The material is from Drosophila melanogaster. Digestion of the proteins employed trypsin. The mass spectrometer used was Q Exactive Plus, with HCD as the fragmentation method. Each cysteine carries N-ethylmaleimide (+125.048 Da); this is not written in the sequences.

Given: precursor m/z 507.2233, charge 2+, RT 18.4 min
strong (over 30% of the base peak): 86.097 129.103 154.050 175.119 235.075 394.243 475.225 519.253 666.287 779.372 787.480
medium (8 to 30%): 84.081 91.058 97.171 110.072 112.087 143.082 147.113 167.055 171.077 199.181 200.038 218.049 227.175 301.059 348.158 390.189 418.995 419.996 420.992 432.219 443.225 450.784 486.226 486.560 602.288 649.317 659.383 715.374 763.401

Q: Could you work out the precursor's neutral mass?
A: Using (m/z − 1.00728) × 2, the mass is 1012.432 Da.

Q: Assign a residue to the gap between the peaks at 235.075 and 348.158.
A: The interval measures 113.083 and matches leucine or isoleucine (L/I), residue mass 113.084.

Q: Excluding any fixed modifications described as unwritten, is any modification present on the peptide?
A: Yes, as follows: oxidation on M2 and oxidation on M4.

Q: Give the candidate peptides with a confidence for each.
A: SM[+15.9949]IM[+15.9949]SGAER [99%]

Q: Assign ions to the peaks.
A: 175.12 -> y1, 432.22 -> y4, 519.25 -> y5, 666.29 -> y6, 779.37 -> y7, 390.19 -> y7^2, 235.08 -> b2, 348.16 -> b3, 602.29 -> y6-CH4SO, 715.37 -> y7-CH4SO, 171.08 -> b2-CH4SO, 475.23 -> precursor-CH4SO^2, 86.10 -> L/I immonium, 112.09 -> R-NH3 immonium

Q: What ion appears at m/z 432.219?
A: What appears at m/z 432.219 is y4, namely the last 4 residues (GAER), charge 1+.

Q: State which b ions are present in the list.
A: b2 and b3.